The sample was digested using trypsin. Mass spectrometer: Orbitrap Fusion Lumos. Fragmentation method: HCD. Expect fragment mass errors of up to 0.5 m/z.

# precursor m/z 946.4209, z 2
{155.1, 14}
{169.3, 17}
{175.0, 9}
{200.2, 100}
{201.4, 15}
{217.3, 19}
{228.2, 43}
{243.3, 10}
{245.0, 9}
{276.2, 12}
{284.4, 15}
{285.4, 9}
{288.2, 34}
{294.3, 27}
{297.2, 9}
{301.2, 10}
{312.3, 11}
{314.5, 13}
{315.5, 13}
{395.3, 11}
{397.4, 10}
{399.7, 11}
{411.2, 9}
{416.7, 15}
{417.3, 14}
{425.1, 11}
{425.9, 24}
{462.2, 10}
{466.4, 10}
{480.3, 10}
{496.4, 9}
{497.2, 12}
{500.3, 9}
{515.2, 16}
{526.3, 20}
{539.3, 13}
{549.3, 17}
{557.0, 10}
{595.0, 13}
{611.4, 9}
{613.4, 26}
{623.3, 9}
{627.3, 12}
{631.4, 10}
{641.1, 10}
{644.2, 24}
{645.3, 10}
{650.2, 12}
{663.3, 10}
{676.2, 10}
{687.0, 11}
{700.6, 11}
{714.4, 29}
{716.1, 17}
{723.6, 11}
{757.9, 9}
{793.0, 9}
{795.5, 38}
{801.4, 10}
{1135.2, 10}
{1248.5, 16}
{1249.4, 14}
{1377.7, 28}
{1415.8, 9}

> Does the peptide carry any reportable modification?
Yes, the peptide is modified: oxidation on M15.

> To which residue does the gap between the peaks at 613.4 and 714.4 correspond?
A difference of 101.0 is observed; it matches threonine (T), residue mass 101.0.

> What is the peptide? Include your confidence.
NISEAELEEYTSTMM(+15.99)K
How sure: 0.95
Alternatives: NISEAELEEYTSTM(+15.99)MK, probability 0.05
Too few site-determining ions to place the modification firmly.

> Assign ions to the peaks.
294.3: y2; 425.1: y3; 526.3: y4; 613.4: y5; 714.4: y6; 1248.5: y10; 1377.7: y11; 228.2: b2; 315.5: b3; 515.2: b5; 644.2: b6; 276.2: y2-H2O; 297.2: b3-H2O; 497.2: b5-H2O; 627.3: b6-NH3; 200.2: a2; 645.3: b6 isotope; 1249.4: y10 isotope

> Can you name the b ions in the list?
b2, b3, b5 and b6.

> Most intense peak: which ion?
The peak at m/z 200.2 is the ion a2, which here means the first 2 residues (NI), charge 1+, minus CO.

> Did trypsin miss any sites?
The peptide contains none.